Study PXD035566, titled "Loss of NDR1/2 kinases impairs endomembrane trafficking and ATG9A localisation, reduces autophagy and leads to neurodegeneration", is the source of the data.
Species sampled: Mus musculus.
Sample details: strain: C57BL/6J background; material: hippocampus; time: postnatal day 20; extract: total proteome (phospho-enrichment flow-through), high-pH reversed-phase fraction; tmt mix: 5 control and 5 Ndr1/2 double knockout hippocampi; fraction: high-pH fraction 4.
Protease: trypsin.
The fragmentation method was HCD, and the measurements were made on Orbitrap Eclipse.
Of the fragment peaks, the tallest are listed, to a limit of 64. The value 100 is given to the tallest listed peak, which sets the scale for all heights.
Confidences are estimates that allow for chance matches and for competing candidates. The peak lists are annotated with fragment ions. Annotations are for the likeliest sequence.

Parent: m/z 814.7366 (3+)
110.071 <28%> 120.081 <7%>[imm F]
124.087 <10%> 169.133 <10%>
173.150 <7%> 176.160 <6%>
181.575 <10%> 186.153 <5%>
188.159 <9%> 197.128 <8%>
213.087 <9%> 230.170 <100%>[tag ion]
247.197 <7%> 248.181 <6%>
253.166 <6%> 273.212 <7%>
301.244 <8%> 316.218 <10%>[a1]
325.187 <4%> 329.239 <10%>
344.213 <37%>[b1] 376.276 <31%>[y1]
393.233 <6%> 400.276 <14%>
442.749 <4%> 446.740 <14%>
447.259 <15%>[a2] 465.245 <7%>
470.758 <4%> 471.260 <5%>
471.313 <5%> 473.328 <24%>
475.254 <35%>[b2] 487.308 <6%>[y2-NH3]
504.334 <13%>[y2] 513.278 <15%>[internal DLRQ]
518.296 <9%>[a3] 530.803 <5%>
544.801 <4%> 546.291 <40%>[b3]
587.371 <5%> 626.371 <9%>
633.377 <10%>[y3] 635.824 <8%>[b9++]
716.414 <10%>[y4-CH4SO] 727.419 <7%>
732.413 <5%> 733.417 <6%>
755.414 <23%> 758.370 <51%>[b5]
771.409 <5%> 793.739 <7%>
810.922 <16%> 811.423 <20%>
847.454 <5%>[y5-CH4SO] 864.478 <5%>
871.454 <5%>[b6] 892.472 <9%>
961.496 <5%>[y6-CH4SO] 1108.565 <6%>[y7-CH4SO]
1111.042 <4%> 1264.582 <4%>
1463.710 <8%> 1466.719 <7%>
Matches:
1. [+229.1629]-NMAPDLRQDFNMM[+15.9949]EQK[+229.1629] - 0.55
2. [+229.1629]-NMAPDLRQDFNM[+15.9949]MEQK[+229.1629] - 0.45
The fragments leave the site open.
Protein match: Alpha-adducin (Add1, Q9QYC0); Organism: Mus musculus; Measured neutral mass: 2441.188 Da